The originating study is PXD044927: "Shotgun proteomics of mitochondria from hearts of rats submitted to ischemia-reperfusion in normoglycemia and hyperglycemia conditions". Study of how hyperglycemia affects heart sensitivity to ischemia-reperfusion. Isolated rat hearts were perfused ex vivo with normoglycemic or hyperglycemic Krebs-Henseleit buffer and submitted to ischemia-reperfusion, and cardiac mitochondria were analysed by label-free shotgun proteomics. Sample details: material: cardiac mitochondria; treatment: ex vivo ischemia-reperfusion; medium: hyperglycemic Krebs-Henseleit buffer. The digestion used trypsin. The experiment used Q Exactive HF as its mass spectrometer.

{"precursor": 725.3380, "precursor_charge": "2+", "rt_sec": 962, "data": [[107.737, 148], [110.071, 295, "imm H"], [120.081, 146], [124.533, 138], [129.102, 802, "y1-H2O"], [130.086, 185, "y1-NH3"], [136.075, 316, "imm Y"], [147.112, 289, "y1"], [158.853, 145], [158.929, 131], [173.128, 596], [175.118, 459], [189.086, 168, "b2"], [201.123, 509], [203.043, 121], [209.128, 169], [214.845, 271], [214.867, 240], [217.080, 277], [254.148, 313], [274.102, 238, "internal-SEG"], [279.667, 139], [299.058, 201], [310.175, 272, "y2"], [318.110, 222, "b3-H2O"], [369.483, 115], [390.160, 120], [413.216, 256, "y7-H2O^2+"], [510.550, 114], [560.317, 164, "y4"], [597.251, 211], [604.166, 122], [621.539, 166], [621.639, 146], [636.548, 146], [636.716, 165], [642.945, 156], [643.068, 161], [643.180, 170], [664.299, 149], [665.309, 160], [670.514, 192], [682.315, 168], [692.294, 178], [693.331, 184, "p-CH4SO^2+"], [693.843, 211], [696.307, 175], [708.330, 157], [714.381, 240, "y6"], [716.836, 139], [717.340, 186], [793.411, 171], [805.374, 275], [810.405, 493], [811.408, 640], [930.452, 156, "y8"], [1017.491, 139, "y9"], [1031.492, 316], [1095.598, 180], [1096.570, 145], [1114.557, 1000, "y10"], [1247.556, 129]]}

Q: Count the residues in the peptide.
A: It contains 13 residues.

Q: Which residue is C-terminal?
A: The residue is lysine (K).

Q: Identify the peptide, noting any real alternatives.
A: {"STM(+15.99)PSSEGPHIYK": "very high, 99%"}